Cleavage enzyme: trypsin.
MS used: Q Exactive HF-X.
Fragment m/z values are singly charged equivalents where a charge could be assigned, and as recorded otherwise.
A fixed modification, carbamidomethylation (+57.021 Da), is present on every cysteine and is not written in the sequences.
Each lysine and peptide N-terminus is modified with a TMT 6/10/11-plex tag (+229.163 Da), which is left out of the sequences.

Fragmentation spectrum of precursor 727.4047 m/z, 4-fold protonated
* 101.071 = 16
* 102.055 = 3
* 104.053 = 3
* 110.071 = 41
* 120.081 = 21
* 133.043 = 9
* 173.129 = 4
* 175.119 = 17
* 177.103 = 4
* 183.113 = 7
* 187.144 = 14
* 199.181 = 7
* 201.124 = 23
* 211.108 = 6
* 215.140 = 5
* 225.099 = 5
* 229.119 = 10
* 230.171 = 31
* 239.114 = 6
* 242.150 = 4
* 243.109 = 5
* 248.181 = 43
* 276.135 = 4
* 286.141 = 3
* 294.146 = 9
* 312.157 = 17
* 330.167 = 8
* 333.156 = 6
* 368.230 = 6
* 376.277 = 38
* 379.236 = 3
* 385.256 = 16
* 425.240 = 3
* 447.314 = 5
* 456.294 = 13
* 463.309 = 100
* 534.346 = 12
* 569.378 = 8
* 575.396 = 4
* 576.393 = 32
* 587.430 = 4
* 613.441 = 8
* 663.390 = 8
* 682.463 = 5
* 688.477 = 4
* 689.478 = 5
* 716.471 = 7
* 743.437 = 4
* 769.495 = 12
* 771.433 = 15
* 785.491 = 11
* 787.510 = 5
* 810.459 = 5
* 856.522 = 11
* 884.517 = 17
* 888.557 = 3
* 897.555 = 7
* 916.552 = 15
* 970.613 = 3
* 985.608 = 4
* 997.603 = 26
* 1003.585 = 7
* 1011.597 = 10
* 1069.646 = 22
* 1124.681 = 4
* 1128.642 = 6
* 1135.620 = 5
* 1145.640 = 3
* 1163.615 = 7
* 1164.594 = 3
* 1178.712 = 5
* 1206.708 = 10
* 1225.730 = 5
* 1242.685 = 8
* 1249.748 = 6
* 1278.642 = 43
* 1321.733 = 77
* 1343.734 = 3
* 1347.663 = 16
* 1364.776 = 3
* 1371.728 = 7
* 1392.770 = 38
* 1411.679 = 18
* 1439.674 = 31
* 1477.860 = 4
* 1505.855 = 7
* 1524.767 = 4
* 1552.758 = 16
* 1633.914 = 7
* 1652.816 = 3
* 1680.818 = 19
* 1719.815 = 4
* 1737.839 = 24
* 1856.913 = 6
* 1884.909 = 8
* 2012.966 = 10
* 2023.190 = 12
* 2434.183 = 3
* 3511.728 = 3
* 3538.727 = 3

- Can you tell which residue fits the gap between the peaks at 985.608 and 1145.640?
  The peaks are 160.032 apart, matching cysteine (C) with carbamidomethylation with residue mass 160.031.

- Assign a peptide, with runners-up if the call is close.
  KTYFAHDALQQCTVGDIVLLR
How sure: near certain, 99%

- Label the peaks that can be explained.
  175.119: y1, 613.441: y5, 785.491: y7, 985.608: y9, 1145.640: y10, 587.430: b1, 688.477: b2, 1069.646: b5, 1206.708: b6, 1321.733: b7, 1392.770: b8, 1505.855: b9, 1633.914: b10, 1178.712: a6, 1364.776: a8, 1477.860: a9, 286.141: int. GDI, 101.071: Q immonium, 110.071: H immonium, 120.081: F immonium, 133.043: C(cam) immonium, 230.171: tag ion

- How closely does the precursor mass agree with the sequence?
  By calculation the m/z is 727.4045, which means an error of +0.2 ppm.

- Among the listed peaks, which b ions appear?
  b1, b2, b5, b6, b7, b8, b9 and b10.